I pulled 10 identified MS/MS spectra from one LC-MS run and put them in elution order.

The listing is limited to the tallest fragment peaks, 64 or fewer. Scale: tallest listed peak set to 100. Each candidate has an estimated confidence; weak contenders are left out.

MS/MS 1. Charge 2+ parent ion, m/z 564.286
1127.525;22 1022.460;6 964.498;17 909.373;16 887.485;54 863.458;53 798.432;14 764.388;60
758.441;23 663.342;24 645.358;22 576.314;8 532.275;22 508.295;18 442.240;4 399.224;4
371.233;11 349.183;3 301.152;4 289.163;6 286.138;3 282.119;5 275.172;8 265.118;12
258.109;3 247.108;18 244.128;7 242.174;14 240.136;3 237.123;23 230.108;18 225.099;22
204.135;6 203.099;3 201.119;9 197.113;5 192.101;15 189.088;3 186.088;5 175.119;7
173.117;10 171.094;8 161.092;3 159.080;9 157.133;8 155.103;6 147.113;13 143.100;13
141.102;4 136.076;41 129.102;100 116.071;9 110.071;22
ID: YTVTSNLSSR
Estimated confidence: firm
Next best: none
Calculated mass: 1126.5619 Da | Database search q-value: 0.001 | Stretches of unproven order: N6-L7
Marked peaks: y1 +R (175.119), y3 +SS (349.183), y5 +NL (576.314), y6 +S (663.342), y7 +T (764.388), y8 +V (863.458), y9 +T (964.498), b2 +YT (265.118), b2-H2O (247.108), a2 (237.123), Imm-Y (136.076)

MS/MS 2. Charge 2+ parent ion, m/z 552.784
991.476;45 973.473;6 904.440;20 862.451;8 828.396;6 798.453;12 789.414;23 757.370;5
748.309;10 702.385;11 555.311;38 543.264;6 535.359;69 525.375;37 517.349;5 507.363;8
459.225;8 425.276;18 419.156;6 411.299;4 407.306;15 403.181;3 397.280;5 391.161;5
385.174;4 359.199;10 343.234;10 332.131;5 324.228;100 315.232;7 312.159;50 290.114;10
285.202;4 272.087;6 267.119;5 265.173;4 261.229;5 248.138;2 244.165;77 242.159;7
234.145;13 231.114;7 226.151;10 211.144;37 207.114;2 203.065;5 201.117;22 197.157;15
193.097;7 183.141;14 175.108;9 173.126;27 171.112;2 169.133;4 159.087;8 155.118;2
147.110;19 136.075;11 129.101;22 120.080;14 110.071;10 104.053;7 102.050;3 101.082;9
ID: ISDSFPVDPK
Estimated confidence: firm
Next best: none
Calculated mass: 1103.5499 Da | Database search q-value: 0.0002 | Stretches of unproven order: P6-V7
Marked peaks: y1 +K (147.110), y2 +P (244.165), y3 +D (359.199), y5 +PV (555.311), y6 +F (702.385), y7 +S (789.414), y8 +D (904.440), y9 +S (991.476), b4 (403.181), y1-H2O (129.101), y9-H2O (973.473), b4-H2O (385.174), a2 (173.126), int. FPVD (459.225), Imm-F (120.080)

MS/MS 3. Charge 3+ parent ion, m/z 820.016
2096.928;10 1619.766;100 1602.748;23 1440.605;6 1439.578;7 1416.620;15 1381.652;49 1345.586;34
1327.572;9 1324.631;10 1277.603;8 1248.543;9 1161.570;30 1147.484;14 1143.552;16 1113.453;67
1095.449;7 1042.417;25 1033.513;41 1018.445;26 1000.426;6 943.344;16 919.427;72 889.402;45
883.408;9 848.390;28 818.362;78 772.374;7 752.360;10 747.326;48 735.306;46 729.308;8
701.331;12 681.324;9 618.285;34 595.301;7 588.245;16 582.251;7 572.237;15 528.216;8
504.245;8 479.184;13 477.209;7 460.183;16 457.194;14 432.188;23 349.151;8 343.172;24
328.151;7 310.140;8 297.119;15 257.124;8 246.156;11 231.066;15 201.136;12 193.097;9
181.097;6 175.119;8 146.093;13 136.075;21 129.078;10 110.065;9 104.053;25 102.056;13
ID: DDMSDIEHVAPTEEAAENEEAR
Estimated confidence: firm
Next best: none
Calculated mass: 2457.0238 Da | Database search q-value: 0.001 | Stretches of unproven order: D1-M3, S4-H8
Marked peaks: y1 +R (175.119), y2 +A (246.156), y4 +EE (504.245), y5 +N (618.285), y6 +E (747.326), y7 +A (818.362), y8 +A (889.402), y9 +E (1018.445), y10 +E (1147.484), y11 +T (1248.543), y12 +P (1345.586), y13 +A (1416.620), y19 (2096.928), b8 (943.344), b9 +V (1042.417), b10 +A (1113.453), b13 +PTE (1440.605), y6-H2O (729.308), y9-H2O (1000.426), y12-H2O (1327.572), b10-H2O (1095.449), int. PTE-H2O (310.140), int. PTE (328.151), int. PTEE (457.194), Imm-E (102.056), Imm-M (104.053)

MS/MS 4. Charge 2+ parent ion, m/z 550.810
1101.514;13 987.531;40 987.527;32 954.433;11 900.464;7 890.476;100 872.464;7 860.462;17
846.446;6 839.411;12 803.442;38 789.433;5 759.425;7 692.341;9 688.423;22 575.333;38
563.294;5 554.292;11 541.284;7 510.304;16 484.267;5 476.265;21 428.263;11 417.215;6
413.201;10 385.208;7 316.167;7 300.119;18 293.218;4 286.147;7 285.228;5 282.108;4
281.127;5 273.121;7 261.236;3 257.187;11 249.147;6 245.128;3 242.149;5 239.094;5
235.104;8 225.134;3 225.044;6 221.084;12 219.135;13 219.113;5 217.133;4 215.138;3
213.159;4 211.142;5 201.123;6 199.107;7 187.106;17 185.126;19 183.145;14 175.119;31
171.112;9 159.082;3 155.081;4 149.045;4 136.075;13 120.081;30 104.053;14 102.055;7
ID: LPSDIVMAVR
Estimated confidence: firm
Next best: none
Calculated mass: 1099.6060 Da | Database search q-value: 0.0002 | Stretches of unproven order: M7-V9
Marked peaks: y1 +R (175.119), y4 +MAV (476.265), y5 +V (575.333), y6 +I (688.423), y7 +D (803.442), y8 +S (890.476), y9 +P (987.531), b2 +LP (211.142), b4 +SD (413.201), y8-H2O (872.464), a4 (385.208), int. AV (171.112), int. IV (213.159), int. PSD-H2O (282.108), int. PSD (300.119), Imm-M (104.053)

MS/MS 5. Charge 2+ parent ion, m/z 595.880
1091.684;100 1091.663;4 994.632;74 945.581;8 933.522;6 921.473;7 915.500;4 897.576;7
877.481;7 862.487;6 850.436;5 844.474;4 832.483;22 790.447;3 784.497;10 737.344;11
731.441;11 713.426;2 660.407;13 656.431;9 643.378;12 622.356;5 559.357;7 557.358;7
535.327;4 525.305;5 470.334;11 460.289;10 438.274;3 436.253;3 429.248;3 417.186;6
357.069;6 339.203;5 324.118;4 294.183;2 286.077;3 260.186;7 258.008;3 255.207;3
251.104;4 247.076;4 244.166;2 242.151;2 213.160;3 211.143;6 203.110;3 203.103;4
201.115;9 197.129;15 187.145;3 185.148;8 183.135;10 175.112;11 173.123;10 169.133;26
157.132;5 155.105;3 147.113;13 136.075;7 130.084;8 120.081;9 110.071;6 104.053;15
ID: VPPLQVSPLIK
Estimated confidence: firm
Next best: none
Calculated mass: 1189.7434 Da | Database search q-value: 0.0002 | Stretches of unproven order: P8-I10
Marked peaks: y1 +K (147.113), y4 +PLI (470.334), y5 +S (557.358), y6 +V (656.431), y7 +Q (784.497), y8 +L (897.576), y9 +P (994.632), y10 +P (1091.684), b2 +VP (197.129), b3 +P (294.183), b5 +LQ (535.327), y1-NH3 (130.084), a2 (169.133), int. PL (211.143), int. LQ (242.151), int. PLQ (339.203), int. PPLQ (436.253), int. PLQV (438.274), int. PLQVS (525.305), int. PPLQVS (622.356)

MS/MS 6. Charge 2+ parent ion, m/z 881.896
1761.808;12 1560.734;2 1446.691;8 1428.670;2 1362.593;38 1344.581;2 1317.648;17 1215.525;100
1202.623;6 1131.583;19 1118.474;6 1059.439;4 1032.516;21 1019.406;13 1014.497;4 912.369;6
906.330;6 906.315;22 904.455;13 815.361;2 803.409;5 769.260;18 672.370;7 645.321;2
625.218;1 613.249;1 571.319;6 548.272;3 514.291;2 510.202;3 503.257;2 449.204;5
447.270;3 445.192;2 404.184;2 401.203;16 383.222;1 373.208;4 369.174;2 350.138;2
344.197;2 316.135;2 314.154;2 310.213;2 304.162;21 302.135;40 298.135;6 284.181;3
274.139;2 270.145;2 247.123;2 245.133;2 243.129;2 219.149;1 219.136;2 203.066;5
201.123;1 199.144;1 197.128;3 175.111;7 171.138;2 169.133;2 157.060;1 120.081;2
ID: SDVVFPVLHGSC(mmts)GDER
Estimated confidence: firm
Next best: none
Calculated mass: 1761.7814 Da | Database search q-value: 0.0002 | Stretches of unproven order: S1-D2, G10-D14, E15-R16
Marked peaks: y2 +ER (304.162), y7 (769.260), y8 +H (906.315), y9 +L (1019.406), y9++ (510.202), y10 +V (1118.474), y11 +P (1215.525), y12 +F (1362.593), y14 +VV (1560.734), b2 +SD (203.066), b3 +V (302.135), b4 +V (401.203), b5 +F (548.272), b6 +P (645.321), a3 (274.139), a4 (373.208), int. PV-CO (169.133), int. PV (197.128), int. VV (199.144), int. PVL (310.213), int. VFP (344.197), int. PVLH (447.270), Imm-F (120.081)

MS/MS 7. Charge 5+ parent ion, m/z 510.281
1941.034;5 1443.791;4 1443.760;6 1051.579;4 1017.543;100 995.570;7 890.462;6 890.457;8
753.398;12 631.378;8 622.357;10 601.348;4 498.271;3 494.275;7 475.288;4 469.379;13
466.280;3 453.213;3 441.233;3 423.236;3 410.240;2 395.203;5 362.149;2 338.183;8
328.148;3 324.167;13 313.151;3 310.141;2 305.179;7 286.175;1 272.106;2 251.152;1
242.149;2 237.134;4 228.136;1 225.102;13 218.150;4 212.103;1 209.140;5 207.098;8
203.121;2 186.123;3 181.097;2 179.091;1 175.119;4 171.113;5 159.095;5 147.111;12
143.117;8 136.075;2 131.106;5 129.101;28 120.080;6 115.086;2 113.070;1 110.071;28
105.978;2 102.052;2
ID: LAVSHVPQSGKPTELLHMFGISAK
Estimated confidence: good
Next best: none
Calculated mass: 2546.3679 Da | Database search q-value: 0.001 | Stretches of unproven order: L1-V6, P7-K11, T13-L16, G20-I21
Marked peaks: y1 +K (147.111), y2 +A (218.150), y3 +S (305.179), y5 +GI (475.288), y6 +F (622.357), y7 +M (753.398), y8 +H (890.457), y13 (1443.760), y18 (1941.034), b12++ (601.348), y1-H2O (129.101), int. PTE-H2O (310.141), int. PQS (313.151), int. VSH (324.167), int. PTE (328.148), int. AVSH (395.203), int. VSHV (423.236), int. PTEL (441.233), int. PQSGK (498.271), Imm-H (110.071), Imm-F (120.080)

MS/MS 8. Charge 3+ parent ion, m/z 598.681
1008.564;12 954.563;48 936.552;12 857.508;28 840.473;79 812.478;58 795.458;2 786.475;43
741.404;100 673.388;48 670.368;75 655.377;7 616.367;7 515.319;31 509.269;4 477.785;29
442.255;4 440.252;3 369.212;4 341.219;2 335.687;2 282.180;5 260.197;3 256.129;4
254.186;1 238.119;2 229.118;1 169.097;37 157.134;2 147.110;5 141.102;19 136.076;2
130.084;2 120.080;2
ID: RWVLDAVPAIGTPSALK
Estimated confidence: firm
Next best: none
Calculated mass: 1793.0200 Da | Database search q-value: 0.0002 | Stretches of unproven order: R1-V3, L4-D5, P13-A15, L16-K17
Marked peaks: y2 +LK (260.197), y5 +PSA (515.319), y6 +T (616.367), y7 +G (673.388), y8 +I (786.475), y9 +A (857.508), y10 +P (954.563), y10++ (477.785), b3 +RWV (442.255), b5 +LD (670.368), b5++ (335.687), b6 +A (741.404), b7 +V (840.473), b9 +PA (1008.564), y7-H2O (655.377), y10-H2O (936.552), a7 (812.478), int. PA-CO (141.102), int. PA (169.097), int. LD (229.118), int. GTP-H2O (238.119), int. GTP (256.129), int. PAI (282.180), int. IGTP (369.212), int. PAIGT (440.252)

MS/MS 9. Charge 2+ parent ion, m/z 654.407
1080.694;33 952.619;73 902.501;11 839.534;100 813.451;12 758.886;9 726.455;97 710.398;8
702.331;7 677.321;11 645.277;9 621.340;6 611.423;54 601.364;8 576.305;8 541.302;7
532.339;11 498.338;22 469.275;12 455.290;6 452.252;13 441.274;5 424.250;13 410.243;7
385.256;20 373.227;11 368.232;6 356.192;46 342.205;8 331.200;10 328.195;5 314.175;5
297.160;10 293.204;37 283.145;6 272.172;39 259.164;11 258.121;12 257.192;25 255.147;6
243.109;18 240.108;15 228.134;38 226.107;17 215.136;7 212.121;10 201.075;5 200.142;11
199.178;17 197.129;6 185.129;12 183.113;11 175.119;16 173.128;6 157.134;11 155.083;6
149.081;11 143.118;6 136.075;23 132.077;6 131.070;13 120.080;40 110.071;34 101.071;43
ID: LNQLIDLIIPR
Estimated confidence: firm
Next best: none
Calculated mass: 1306.7973 Da | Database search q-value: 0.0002 | Stretches of unproven order: L1-N2
Marked peaks: y1 +R (175.119), y2 +P (272.172), y3 +I (385.256), y4 +I (498.338), y5 +L (611.423), y6 +D (726.455), y7 +I (839.534), y8 +L (952.619), b2 +LN (228.134), b3 +Q (356.192), b4 +L (469.275), y2-NH3 (255.147), y3-NH3 (368.232), b4-NH3 (452.252), a2 (200.142), a3 (328.195), int. NQ (243.109), int. LID (342.205), Imm-Q (101.071)

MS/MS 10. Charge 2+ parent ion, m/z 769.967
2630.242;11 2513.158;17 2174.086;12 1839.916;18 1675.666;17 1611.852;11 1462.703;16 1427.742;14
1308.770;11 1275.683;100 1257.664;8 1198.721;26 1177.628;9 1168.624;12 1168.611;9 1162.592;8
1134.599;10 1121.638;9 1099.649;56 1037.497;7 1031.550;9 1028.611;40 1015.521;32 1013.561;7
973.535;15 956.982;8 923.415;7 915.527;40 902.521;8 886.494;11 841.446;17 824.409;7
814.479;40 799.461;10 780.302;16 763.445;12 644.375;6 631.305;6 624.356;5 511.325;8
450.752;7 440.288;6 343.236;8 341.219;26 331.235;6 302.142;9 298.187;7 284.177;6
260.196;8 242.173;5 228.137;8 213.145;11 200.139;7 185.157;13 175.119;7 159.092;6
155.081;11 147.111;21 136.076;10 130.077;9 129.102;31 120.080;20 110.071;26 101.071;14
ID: IVQVALTGLENILR
Estimated confidence: firm
Next best: none
Calculated mass: 1537.9192 Da | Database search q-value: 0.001 | Stretches of unproven order: I1-Q3, G8-L9, E10-L13
Marked peaks: y1 +R (175.119), y5 (644.375), y7 +GL (814.479), y8 +T (915.527), y9 +L (1028.611), y10 +A (1099.649), y11 +V (1198.721), b3 +IVQ (341.219), b4 +V (440.288), b5 +A (511.325), y12-H2O (1308.770), Imm-Q (101.071)
Probably mixed in: C(mmts)LPGFSSGASQLPVK, 2+, precursor 768.88. Ions: y3 (343.236), y9 (886.494), y10 (973.535), y12 (1177.628)

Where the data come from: Material from Acipenser baerii was analysed. Comparative proteomic study of eggs and ovarian fluid collected from the same five hormonally stimulated Siberian sturgeon females in the spawning season. The aim was to characterise the protein composition of both materials and identify differentially abundant proteins and their functions. Digestion: trypsin. Mass spectrometer used: Orbitrap Exploris 480.